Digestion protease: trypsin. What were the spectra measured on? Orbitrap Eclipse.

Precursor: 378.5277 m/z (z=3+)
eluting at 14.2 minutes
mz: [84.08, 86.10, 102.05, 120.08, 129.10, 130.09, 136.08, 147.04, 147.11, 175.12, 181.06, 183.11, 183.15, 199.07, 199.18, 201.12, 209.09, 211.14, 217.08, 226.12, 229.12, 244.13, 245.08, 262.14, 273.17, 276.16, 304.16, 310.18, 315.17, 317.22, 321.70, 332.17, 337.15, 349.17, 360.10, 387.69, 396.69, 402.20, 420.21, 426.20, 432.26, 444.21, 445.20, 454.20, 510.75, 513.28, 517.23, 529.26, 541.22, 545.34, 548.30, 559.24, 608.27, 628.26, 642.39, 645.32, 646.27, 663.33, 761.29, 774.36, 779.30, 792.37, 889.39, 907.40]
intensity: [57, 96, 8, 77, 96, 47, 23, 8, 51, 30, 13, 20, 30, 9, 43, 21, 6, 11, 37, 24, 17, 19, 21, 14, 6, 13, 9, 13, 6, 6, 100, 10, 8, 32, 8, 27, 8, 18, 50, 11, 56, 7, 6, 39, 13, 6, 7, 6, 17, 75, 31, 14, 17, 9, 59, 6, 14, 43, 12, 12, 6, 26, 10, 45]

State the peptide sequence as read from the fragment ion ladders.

The precursor has m/z 378.5277 and charge 3+, which gives a neutral mass of 1132.561 Da.

y ions in order from the C-terminus, measured from water plus a proton (19.018):
y1 147.11: +128.09 = K
y2 262.14: +115.03 = D
y3 349.17: +87.03 = S
y4 420.21: +71.04 = A
y5 548.30: +128.09 = K
y6 663.33: +115.03 = D
y7 792.37: +129.04 = E
y8 907.40: +115.03 = D
Intact peptide (MH+) less the final y ion: 226.17 = tentatively L/I + L/I

These steps get as far as [gap 226.17]DEDKASDK, leaving the gaps open.

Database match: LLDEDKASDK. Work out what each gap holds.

LL weighs 226.168, for the gap of 226.17.
Peptide mass: 1132.561 Da (calculated).

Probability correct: 0.99
Peaks accounted for: y1 147.11, y2 262.14, y3 349.17, y4 420.21, y5 548.30, y6 663.33, y6++ 332.17, y7 792.37, y7++ 396.69, y8 907.40, y8++ 454.20, y9++ 510.75, y1-H2O 129.10, y1-NH3 130.09, y2-H2O 244.13, y4-H2O 402.20, y6-H2O 645.32, y7-H2O 774.36, y7-H2O++ 387.69, y8-H2O 889.39, y8-H2O++ 445.20, a2 199.18, int(DKA) 315.17, int(DED) 360.10, int(EDKA) 444.21, Imm-K-NH3 84.08, Imm-L/I 86.10, Imm-E 102.05